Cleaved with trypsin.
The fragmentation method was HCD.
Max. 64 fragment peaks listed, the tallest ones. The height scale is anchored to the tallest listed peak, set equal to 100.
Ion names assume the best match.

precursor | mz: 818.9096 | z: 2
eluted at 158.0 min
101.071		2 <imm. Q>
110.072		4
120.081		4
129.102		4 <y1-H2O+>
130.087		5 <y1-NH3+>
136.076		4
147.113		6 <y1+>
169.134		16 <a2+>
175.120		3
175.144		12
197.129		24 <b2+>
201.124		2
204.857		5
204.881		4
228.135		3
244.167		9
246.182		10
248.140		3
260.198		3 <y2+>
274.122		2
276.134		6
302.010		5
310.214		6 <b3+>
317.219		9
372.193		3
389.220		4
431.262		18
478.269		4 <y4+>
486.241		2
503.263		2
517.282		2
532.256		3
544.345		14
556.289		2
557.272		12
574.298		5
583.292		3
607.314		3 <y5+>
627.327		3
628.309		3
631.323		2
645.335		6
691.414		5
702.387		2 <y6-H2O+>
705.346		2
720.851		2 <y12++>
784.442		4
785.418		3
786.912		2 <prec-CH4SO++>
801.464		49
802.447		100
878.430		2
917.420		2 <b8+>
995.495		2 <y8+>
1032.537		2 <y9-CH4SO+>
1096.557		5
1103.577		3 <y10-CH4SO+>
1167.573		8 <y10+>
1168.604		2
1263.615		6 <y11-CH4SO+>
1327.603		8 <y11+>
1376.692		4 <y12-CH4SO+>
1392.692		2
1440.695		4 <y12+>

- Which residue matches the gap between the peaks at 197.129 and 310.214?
  Subtraction gives 113.085, which matches the residue mass of leucine or isoleucine (L/I) (113.084).

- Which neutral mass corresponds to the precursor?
  It comes to 1635.805 Da, via (m/z − 1.00728) × 2.

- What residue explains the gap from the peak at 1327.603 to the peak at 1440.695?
  Observed 113.092, residue mass 113.084, matched to leucine or isoleucine (L/I).

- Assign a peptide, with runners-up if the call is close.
  PVIC[+57.0215]ATQM[+15.9949]LESMIK [confident]

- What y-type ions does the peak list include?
  y1, y2, y4, y5, y8, y10, y11 and y12.

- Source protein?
  Pyruvate kinase PKM (PKM, P14618), residues 323 to 336.